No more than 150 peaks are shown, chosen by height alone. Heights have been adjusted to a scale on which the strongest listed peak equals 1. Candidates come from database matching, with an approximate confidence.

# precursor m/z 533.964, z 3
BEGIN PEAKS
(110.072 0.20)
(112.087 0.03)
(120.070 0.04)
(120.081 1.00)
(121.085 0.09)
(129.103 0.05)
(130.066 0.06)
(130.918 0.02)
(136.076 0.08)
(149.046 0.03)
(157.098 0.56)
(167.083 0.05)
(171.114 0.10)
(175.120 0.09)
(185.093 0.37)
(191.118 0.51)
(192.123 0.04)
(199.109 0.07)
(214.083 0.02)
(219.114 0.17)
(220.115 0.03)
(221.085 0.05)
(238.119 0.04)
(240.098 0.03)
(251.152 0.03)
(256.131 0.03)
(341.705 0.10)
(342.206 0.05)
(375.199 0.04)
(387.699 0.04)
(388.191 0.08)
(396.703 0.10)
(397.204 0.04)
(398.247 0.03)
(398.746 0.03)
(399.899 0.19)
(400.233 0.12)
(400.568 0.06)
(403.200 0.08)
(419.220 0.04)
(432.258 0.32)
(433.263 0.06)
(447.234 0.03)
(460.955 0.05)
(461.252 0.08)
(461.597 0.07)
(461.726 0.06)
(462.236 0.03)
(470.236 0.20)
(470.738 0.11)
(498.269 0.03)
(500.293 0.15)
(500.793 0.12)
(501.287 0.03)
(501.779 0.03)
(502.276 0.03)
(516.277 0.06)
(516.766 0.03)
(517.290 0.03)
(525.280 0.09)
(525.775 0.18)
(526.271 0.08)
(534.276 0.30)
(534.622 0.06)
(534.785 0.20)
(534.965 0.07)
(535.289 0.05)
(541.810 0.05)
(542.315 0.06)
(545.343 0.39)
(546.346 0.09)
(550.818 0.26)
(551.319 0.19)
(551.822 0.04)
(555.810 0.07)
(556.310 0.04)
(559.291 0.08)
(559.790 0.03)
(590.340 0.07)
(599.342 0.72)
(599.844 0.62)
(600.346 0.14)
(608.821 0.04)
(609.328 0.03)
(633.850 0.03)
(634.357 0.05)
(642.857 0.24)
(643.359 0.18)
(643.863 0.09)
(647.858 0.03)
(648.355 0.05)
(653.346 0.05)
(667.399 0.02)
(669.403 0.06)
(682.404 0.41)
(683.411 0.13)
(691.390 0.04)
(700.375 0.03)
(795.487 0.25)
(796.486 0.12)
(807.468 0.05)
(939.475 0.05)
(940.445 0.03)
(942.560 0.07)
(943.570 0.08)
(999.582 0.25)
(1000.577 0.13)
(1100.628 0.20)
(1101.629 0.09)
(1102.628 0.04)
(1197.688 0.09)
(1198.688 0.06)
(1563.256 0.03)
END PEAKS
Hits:
1. FAPSPTGFLHLGSLR: 0.99
Intensity explained: 71%; Bonds covered: 11 of 14; Source protein: Glutamate--tRNA ligase, mitochondrial (MSE1, P48525); Position in protein: 49-63; Organism: Saccharomyces cerevisiae; Precursor neutral mass: 1598.870 Da
What each peak is: [(110.072, "immonium H"), (112.087, "immonium R-17"), (120.081, "immonium F"), (121.085, "immonium F M+1"), (157.098, "int. PS-28"), (167.083, "int. PS-18"), (171.114, "int. LG"), (175.120, "y1"), (185.093, "int. PS"), (191.118, "a2"), (192.123, "a2 M+1"), (199.109, "int. PT"), (219.114, "b2"), (238.119, "int. APS-18"), (251.152, "int. LH"), (256.131, "int. APS"), (341.705, "y6(2+)"), (342.206, "y6(2+) M+1"), (398.247, "y7(2+)"), (398.746, "y7(2+) M+1"), (403.200, "b4"), (432.258, "y4"), (433.263, "y4 M+1"), (500.293, "y9(2+)"), (500.793, "y9(2+) M+1"), (541.810, "y10-18(2+)"), (542.315, "y10-18(2+) M+1"), (545.343, "y5"), (546.346, "y5 M+1"), (550.818, "y10(2+)"), (551.319, "y10(2+) M+1"), (551.822, "y10(2+) M+2"), (590.340, "y11-18(2+)"), (599.342, "y11(2+)"), (599.844, "y11(2+) M+1"), (600.346, "y11(2+) M+2"), (633.850, "y12-18(2+)"), (634.357, "y12-18(2+) M+1"), (642.857, "y12(2+)"), (643.359, "y12(2+) M+1"), (643.863, "y12(2+) M+2"), (653.346, "int. PTGFLH"), (682.404, "y6"), (683.411, "y6 M+1"), (691.390, "y13(2+)"), (795.487, "y7"), (796.486, "y7 M+1"), (942.560, "y8"), (943.570, "y8 M+1"), (999.582, "y9"), (1100.628, "y10"), (1101.629, "y10 M+1"), (1102.628, "y10 M+2"), (1197.688, "y11"), (1198.688, "y11 M+1")]

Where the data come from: The analysed material came from Saccharomyces cerevisiae. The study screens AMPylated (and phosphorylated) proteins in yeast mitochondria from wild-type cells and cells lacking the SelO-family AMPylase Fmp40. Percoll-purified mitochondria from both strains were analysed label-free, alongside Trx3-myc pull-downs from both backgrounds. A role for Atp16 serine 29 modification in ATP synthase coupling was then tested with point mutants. Percoll-gradient purified mitochondria from YPGlyA-grown cells, guanidine lysis, acetone precipitation, tryptic digestion; Evosep One with Orbitrap Exploris 480, DDA positive mode; searches include phosphoadenosine (HKSTY) and phosphorylation variable modifications. Sample conditions: material: mitochondria; genotype: fmp40 deletion; method: Orbitrap Exploris 480, DDA positive mode. Digestion enzyme: trypsin. Precursors were fragmented using HCD.